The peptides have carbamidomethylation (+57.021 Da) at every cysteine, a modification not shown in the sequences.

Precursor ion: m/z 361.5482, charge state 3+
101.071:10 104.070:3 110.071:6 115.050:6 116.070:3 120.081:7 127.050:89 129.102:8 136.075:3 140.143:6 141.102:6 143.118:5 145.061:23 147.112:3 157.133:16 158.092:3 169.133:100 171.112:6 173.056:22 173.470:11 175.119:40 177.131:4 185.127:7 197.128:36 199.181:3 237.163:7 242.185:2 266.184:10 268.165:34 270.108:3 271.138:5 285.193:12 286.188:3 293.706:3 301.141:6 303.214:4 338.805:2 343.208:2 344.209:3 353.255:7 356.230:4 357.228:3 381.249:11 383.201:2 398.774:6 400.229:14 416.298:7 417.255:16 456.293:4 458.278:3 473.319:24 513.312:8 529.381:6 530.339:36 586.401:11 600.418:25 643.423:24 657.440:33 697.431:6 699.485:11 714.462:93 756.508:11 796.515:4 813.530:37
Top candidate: GDPVAILK(gg)R - 0.99
Mods: a diglycine remnant of ubiquitin on K8 | Elemental formula: C47H83N15O14 | Bond coverage: 8 of 8 | Protein: Ribosome-binding protein 1 (Rrbp1, Q99PL5) | Residues whose order the peaks leave open: none
Explained peaks: 145.061 = a2 | 158.092 = y1-NH3 | 173.056 = b2 | 175.119 = y1 | 268.165 = PVA internal | 270.108 = b3 | 381.249 = PVAI internal | 400.229 = y2-NH3 | 417.255 = y2 | 513.312 = y8(2+) | 530.339 = y3 | 643.423 = y4 | 697.431 = y5-NH3 | 714.462 = y5 | 813.530 = y6

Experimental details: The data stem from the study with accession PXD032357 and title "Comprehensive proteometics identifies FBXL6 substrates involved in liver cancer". Sample source (organism): Mus musculus. Recorded for this sample: material: liver tissue; health: hepatocellular carcinoma. Proteins were proteolysed with trypsin. MS instrument: Orbitrap Fusion | fragmentation: HCD.